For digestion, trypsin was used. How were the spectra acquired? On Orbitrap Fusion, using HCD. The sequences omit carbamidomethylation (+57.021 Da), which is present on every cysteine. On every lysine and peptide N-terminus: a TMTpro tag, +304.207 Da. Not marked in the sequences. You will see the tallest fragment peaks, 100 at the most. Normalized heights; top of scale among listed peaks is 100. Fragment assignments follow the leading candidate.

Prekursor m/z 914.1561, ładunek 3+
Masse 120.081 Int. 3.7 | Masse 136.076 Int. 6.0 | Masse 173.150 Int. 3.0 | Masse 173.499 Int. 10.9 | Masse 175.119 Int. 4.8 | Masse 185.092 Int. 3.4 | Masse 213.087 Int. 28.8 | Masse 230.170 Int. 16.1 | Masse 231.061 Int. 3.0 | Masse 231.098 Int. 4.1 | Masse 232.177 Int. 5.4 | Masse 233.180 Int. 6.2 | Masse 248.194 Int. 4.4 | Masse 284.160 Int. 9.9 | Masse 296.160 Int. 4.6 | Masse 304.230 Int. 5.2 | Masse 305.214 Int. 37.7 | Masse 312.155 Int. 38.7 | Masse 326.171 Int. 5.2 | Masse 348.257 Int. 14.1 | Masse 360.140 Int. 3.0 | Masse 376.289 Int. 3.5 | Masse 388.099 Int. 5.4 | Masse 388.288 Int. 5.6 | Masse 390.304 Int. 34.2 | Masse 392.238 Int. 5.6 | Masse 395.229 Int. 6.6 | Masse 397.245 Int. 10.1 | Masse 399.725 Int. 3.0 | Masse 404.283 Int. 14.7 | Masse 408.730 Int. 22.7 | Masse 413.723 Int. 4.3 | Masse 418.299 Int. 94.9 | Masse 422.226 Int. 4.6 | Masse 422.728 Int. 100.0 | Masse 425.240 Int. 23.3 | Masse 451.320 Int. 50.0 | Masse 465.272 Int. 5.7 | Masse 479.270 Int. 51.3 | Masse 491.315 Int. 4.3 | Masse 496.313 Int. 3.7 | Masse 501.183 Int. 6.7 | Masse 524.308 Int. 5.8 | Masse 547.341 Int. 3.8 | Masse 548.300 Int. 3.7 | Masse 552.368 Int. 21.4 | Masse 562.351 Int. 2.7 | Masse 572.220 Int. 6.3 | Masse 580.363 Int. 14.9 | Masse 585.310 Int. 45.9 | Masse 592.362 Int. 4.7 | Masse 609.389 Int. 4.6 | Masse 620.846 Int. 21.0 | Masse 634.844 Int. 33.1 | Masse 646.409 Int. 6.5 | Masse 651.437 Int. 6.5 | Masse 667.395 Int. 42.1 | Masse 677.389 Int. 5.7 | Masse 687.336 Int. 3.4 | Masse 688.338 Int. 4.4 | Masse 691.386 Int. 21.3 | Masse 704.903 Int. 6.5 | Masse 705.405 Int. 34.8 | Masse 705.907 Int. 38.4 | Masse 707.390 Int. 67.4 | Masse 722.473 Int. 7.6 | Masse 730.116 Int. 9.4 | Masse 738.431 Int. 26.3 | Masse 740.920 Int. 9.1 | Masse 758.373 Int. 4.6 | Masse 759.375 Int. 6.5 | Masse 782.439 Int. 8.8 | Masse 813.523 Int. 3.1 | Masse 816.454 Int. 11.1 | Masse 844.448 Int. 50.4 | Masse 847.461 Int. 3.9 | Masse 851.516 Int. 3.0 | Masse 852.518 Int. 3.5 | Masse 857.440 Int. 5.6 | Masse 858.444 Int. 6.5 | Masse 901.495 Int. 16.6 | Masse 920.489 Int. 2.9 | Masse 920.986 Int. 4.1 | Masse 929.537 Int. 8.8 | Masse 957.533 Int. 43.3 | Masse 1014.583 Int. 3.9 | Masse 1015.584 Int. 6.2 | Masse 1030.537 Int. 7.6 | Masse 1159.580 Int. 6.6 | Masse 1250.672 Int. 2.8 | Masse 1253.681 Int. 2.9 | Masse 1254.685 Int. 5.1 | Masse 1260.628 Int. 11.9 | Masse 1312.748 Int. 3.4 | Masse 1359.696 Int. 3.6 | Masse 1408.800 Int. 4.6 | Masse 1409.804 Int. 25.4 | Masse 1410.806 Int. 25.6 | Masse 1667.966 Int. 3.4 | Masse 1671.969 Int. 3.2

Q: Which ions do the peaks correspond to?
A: 136.08 = Imm-Y | 185.09 = internal PD-CO | 213.09 = internal PD | 231.10 = internal TE | 305.21 = intact tag | 312.16 = internal PDV | 326.17 = internal LPD | 360.14 = internal TEE | 376.29 = a1+ | 404.28 = b1+ | 413.72 = b5-H2O++ | 422.73 = b5++ | 425.24 = internal LPDV | 451.32 = y1+ | 479.27 = b6++ | 491.32 = b2+ | 524.31 = internal PDVLV | 562.35 = y2-H2O+ | 580.36 = y2+ | 585.31 = b8++ | 592.36 = b3+ | 634.84 = b9++ | 667.40 = y3+ | 691.39 = b10++ | 707.39 = b4+ | 738.43 = y4+ | 740.92 = b11++ | 782.44 = b12-H2O++ | 816.45 = a5+ | 844.45 = b5+ | 901.50 = y5+ | 920.49 = b14++ | 920.99 = b14++ iso1 | 929.54 = a6+ | 957.53 = b6+ | 1030.54 = y6+ | 1159.58 = y7+ | 1250.67 = b9-H2O+ | 1260.63 = y8+ | 1359.70 = y9+

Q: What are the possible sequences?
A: VSTDHLPDVLVTEEYASEK
Confidence: 99%
Next best: none